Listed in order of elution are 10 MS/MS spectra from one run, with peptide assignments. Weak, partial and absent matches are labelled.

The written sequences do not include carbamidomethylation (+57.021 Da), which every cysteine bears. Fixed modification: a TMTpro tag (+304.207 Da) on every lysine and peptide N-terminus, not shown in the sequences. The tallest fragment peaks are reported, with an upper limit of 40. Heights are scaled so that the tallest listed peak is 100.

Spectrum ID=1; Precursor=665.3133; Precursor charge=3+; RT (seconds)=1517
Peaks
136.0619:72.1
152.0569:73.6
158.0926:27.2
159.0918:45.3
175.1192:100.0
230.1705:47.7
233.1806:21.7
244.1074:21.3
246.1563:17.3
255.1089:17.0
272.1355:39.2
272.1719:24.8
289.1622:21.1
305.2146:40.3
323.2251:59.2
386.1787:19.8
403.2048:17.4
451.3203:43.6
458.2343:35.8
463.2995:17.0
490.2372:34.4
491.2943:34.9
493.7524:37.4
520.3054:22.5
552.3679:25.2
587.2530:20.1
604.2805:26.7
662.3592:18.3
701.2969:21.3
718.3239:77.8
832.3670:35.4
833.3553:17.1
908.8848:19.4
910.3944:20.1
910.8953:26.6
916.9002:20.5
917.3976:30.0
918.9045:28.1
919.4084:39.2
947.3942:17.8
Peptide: WGNNNRDNNNSNNR at M+1, probability 0.45 / WGNNN(deam)RDNNNSNNR, probability 0.25 / WGNNNRDN(deam)NNSNNR, probability 0.10 / another sequence or form, probability 0.20
Labelled peaks (first sequence):
y1 175.1192
y2 289.1622
y3 403.2048
y4 490.2372
y5 604.2805
y6 718.3239
y7 832.3670
y8 947.3942
b1 491.2943
b3 662.3592
y1-NH3 158.0926
y2-NH3 272.1355
y3-NH3 386.1787
y5-NH3 587.2530
y6-NH3 701.2969
a1 463.2995
imm. W 159.0918
cleaved tag 305.2146

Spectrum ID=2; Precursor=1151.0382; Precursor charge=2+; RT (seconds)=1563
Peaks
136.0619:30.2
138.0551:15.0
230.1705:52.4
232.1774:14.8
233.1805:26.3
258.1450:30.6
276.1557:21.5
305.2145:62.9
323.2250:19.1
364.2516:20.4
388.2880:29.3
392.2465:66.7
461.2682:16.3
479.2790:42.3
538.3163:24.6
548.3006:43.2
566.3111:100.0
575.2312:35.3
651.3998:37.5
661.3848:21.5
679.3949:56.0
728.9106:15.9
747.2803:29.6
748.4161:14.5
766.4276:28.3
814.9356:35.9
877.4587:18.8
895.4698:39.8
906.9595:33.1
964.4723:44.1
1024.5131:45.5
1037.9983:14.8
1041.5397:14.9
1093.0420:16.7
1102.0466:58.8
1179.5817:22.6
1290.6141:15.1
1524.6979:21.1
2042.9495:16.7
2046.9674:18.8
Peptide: SSSS(ph)VHLM(ox)PQS(ph)NNK at M+1, probability 0.45 / another sequence or form, probability 0.55
Labelled peaks:
y3 679.3949
b1 392.2465
b2 479.2790
b3 566.3111
y4-H3PO4 748.4161
b2-H2O 461.2682
b3-H2O 548.3006
a1 364.2516
a3 538.3163
cleaved tag 305.2145

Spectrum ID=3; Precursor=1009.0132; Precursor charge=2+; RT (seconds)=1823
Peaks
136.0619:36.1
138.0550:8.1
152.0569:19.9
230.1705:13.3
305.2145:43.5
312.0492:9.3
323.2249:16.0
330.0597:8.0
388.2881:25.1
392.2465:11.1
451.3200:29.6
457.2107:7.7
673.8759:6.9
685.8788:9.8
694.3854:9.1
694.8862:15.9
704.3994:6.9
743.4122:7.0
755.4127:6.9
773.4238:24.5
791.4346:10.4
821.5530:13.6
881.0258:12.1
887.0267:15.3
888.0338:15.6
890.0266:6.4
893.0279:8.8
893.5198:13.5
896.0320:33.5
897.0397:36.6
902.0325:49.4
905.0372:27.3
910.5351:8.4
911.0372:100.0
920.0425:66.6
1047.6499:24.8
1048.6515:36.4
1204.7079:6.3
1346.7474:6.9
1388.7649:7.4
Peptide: SS(ph)RSS(ph)PELTRK at M+1, probability 0.40 / SSRS(ph)S(ph)PELTRK at M+1, probability 0.35 / another sequence or form, probability 0.25
Localization is not certain.
Labelled peaks (first sequence):
y1 451.3200
y4 821.5530
y6 1047.6499
b1 392.2465
b4-H3PO4 704.3994
cleaved tag 305.2145
y6 isotope 1048.6515

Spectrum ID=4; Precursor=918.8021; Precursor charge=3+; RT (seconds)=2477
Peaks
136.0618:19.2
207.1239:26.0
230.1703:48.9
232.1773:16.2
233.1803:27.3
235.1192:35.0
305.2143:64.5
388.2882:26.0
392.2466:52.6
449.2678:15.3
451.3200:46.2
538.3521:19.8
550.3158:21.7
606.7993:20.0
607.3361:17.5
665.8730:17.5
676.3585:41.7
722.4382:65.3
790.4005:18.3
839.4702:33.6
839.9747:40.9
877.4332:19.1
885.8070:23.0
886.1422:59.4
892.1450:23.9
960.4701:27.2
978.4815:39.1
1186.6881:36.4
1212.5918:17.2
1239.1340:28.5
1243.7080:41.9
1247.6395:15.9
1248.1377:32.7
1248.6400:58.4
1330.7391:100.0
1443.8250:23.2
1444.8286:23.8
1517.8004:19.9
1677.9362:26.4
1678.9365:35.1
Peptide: SGTGS(ph)GGSTPHISGPGPGRPSSK at M+1, probability 0.75 / SGTGSGGST(ph)PHISGPGPGRPSSK at M+1, probability 0.15 / SGTGSGGS(ph)TPHISGPGPGRPSSK at M+1, probability 0.10
Localization is not certain.
Labelled peaks (first sequence):
y1 451.3200
y2 538.3521
y4 722.4382
y9 1186.6881
y10 1243.7080
y11 1330.7391
y11^2+ 665.8730
y12 1443.8250
y14 1677.9362
y14^2+ 839.4702
b1 392.2466
b2 449.2678
b3 550.3158
b4 607.3361
b5-H3PO4 676.3585
b7-H3PO4 790.4005
b8-H3PO4 877.4332
b9-H3PO4 978.4815
b11-H3PO4 1212.5918
b11-H3PO4^2+ 606.7993
parent-H3PO4^3+ 885.8070
internal PH-CO 207.1239
internal PH 235.1192
cleaved tag 305.2143
y14^2+ isotope 839.9747
parent-H3PO4^3+ isotope 886.1422
y12 isotope 1444.8286
y14 isotope 1678.9365

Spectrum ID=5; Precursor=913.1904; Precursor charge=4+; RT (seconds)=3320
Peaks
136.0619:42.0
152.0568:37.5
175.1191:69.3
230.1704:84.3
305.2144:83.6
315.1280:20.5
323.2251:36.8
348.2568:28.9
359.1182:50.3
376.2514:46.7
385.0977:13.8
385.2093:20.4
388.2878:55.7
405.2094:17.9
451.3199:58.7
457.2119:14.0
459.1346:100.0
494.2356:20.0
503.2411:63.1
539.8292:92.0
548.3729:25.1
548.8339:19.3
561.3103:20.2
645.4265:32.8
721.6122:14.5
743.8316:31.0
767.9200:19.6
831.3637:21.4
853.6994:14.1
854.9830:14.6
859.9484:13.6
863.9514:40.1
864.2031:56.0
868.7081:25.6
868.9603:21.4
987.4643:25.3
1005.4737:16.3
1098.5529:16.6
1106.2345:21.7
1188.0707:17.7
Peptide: AGGSKS(ph)PTEEKPAS(ph)EDEWERTER at M+1, probability 0.75 / another sequence or form, probability 0.25
Labelled peaks:
y1 175.1191
y3 405.2094
y4 561.3103
y7 1005.4737
y7^2+ 503.2411
b1 376.2514
y7-H2O 987.4643
y7-H2O^2+ 494.2356
y12-H3PO4^2+ 743.8316
y17-H3PO4^2+ 1188.0707
b6-H3PO4^2+ 539.8292
b10-H3PO4^2+ 767.9200
a1 348.2568
cleaved tag 305.2144

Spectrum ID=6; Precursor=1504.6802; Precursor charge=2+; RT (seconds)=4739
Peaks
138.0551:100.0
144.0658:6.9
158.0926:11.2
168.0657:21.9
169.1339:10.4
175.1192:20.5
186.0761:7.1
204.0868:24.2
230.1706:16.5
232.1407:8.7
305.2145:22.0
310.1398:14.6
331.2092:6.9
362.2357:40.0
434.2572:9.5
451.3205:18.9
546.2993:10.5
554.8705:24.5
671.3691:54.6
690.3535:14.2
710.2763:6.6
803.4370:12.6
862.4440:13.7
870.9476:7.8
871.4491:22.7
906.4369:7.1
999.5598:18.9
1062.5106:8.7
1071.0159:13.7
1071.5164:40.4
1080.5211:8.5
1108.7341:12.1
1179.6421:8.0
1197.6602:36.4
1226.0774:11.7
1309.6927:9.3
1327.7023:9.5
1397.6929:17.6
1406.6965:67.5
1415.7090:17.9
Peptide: GPPDFS(ph)S(ph)DEEREPTPVLGSGASVGR at M+1, probability 0.85 / another sequence or form, probability 0.15
Intensity explained: 39% | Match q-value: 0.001
Labelled peaks:
y1 175.1192
y2 232.1407
y3 331.2092
y6 546.2993
y8 690.3535
y9 803.4370
y11 999.5598
y13 1197.6602
y17^2+ 870.9476
b1 362.2357
b4 671.3691
y1-NH3 158.0926
y13-H2O 1179.6421
internal PPD 310.1398
cleaved tag 305.2145
y17^2+ isotope 871.4491

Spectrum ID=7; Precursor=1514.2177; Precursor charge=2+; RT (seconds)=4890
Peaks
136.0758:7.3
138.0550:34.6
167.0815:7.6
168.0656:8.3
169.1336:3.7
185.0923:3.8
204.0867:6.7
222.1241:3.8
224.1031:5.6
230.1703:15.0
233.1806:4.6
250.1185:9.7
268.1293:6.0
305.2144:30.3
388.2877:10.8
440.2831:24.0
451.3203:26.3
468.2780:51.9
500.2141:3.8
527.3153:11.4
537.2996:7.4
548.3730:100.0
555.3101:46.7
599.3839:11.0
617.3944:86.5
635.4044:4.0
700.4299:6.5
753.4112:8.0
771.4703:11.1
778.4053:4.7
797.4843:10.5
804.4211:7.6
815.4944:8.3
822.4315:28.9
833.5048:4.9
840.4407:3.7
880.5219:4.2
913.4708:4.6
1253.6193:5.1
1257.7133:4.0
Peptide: YSPTSPTYS(ph)PTSPVYTPTS(ph)PK at M+1, probability 0.10 / YSPTSPTYSPTS(ph)PVYTPTS(ph)PK at M+1, probability 0.10 / YSPTSPTYS(ph)PTSPVYT(ph)PTSPK at M+1, probability 0.10 / YSPTSPTYSPTS(ph)PVYT(ph)PTSPK at M+1, probability 0.10 / another sequence or form, probability 0.60
Localization is not certain.
Labelled peaks (first sequence):
y1 451.3203
y2 548.3730
y5 913.4708
b1 468.2780
b2 555.3101
b4 753.4112
b5 840.4407
y3-H3PO4 617.3944
y5-H3PO4 815.4944
b2-H2O 537.2996
b5-H2O 822.4315
a1 440.2831
a2 527.3153
internal SP-H2O 167.0815
internal SP 185.0923
imm. Y 136.0758
cleaved tag 305.2144

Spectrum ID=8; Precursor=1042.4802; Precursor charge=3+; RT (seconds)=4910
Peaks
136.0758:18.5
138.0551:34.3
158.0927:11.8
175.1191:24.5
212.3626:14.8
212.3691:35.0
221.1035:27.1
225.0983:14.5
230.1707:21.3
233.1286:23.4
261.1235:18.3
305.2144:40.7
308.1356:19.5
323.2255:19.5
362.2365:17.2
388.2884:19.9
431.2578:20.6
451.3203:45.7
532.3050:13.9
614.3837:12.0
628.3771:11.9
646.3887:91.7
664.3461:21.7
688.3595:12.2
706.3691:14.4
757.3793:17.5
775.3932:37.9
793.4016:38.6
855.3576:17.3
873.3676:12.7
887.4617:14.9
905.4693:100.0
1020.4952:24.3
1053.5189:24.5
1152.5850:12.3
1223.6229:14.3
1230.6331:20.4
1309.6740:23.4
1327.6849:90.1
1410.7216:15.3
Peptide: GSTSS(ph)S(ph)PYVAASHTPPIN(deam)GSDSILGTR at M+1, probability 0.90
Intensity explained: 60%
Labelled peaks:
y1 175.1191
y6 646.3887
y9 905.4693
y10 1020.4952
y12 1230.6331
y13 1327.6849
y13^2+ 664.3461
b1 362.2365
y1-NH3 158.0927
y6-H2O 628.3771
y9-H2O 887.4617
y13-H2O 1309.6740
y14-H2O 1410.7216
b2-H2O 431.2578
b3-H2O 532.3050
b5-H3PO4 706.3691
b6-H3PO4 873.3676
internal SH 225.0983
internal PY-CO 233.1286
internal PY 261.1235
imm. Y 136.0758
cleaved tag 305.2144

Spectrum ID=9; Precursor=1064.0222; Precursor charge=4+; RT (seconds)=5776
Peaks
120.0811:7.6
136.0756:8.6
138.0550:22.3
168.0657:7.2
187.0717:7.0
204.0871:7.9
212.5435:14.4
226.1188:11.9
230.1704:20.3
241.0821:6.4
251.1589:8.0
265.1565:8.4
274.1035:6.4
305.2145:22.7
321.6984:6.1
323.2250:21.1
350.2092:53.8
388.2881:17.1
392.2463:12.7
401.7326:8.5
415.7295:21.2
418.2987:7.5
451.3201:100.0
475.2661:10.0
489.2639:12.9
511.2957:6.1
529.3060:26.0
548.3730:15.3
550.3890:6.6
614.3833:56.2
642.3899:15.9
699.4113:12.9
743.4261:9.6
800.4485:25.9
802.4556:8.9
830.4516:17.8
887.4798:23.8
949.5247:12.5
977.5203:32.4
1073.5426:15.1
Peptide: SHLGMFPQNSTSEANRDTETGTEASILGESGEYK at M+1, probability 0.80 / another sequence or form, probability 0.20
Labelled peaks:
y1 451.3201
y2 614.3833
y3 743.4261
y4 800.4485
y5 887.4798
y7 1073.5426
b1 392.2463
b2 529.3060
b2^2+ 265.1565
b3 642.3899
b3^2+ 321.6984
b4 699.4113
b4^2+ 350.2092
b5 830.4516
b5^2+ 415.7295
b6 977.5203
b6^2+ 489.2639
b2-H2O 511.2957
a5 802.4556
a6 949.5247
internal GE 187.0717
internal PQ 226.1188
internal GES 274.1035
imm. F 120.0811
imm. Y 136.0756
cleaved tag 305.2145

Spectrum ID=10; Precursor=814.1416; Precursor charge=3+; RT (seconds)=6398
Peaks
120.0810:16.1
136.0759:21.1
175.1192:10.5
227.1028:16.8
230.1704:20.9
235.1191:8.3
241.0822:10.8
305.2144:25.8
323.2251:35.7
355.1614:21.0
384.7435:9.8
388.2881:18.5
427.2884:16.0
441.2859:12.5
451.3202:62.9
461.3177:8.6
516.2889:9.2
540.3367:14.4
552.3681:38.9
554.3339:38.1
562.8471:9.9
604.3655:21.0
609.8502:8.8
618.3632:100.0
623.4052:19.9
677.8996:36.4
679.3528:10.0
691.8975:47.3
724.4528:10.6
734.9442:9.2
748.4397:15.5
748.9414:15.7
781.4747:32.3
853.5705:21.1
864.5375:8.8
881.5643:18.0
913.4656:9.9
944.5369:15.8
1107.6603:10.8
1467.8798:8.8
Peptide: RLHGLPEQFLYGTATK at M+1, probability 0.99
Intensity explained: 70% | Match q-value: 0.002
Labelled peaks:
y1 451.3202
y2 552.3681
y3 623.4052
y4 724.4528
y5 781.4747
y6 944.5369
b1 461.3177
b4^2+ 384.7435
b5 881.5643
b5^2+ 441.2859
b7 1107.6603
b7^2+ 554.3339
b8^2+ 618.3632
b9^2+ 691.8975
b10^2+ 748.4397
b5-NH3 864.5375
b8-NH3^2+ 609.8502
a5 853.5705
internal PE 227.1028
internal PEQ 355.1614
imm. F 120.0810
imm. Y 136.0759
cleaved tag 305.2144
b10^2+ isotope 748.9414

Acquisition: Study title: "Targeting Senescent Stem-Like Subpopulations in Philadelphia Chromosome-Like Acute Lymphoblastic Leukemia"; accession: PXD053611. Source organism: Mus musculus. The sample: run type: fraction series; material: leukemia cells from xenograft; health: CRLF2-rearranged Ph-like B-cell acute lymphoblastic leukemia; treatment: ruxolitinib in vivo; extract: TiO2 phosphopeptide enrichment; mixed channels: ruxolitinib 0, 3, 7, 28, 56 days in two xenograft models; fraction: 20. Proteins were subjected to digestion with trypsin. MS/MS on Q Exactive HF, fragmentation by HCD.